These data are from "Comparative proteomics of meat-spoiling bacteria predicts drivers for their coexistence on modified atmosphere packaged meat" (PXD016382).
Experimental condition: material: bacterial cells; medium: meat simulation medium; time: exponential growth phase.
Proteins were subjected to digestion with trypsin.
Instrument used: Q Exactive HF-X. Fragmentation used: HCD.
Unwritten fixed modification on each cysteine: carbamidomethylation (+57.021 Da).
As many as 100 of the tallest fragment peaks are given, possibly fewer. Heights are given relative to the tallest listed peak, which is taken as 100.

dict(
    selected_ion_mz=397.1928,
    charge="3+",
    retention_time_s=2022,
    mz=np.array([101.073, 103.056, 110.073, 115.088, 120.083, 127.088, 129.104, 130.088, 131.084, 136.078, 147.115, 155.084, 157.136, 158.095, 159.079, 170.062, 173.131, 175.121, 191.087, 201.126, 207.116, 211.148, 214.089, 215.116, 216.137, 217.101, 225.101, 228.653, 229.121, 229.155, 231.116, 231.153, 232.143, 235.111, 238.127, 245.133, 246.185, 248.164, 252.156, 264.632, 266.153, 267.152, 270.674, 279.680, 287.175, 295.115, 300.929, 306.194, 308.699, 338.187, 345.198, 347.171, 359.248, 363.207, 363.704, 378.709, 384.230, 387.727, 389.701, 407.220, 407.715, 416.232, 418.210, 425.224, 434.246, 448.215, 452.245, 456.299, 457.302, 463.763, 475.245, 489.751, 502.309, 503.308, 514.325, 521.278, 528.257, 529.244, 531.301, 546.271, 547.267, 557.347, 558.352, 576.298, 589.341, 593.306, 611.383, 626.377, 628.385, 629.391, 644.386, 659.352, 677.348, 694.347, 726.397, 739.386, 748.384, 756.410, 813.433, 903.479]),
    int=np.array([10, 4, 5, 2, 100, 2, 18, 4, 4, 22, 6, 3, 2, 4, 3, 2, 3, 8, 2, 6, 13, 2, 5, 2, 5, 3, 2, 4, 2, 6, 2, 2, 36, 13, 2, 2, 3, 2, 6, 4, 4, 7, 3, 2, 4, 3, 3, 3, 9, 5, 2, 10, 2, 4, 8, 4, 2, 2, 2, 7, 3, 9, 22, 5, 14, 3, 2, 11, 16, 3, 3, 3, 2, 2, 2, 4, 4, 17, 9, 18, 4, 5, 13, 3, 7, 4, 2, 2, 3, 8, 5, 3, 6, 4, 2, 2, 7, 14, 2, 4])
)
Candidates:
* FFM(+15.99)ATTHYR: 99%
Elemental formula: C55H76N14O14S; Precursor mass error: +15.1 ppm; Matched intensity: 26%; Cleavages seen: 7 of 8; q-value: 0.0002
Fragment ions:
- y1, 175.121
- y2, 338.187
- y3, 475.245
- y3++, 238.127
- y4, 576.298
- y5, 677.348
- y6, 748.384
- y7++, 448.215
- y1-NH3, 158.095
- a2, 267.152
- imm. H, 110.073
- imm. F, 120.083
- imm. Y, 136.078
Looks chimeric with: YATPALR/2 at m/z 396.23, with b2 235.111, y3 359.248, y4 456.299, y5 557.347, y6 628.385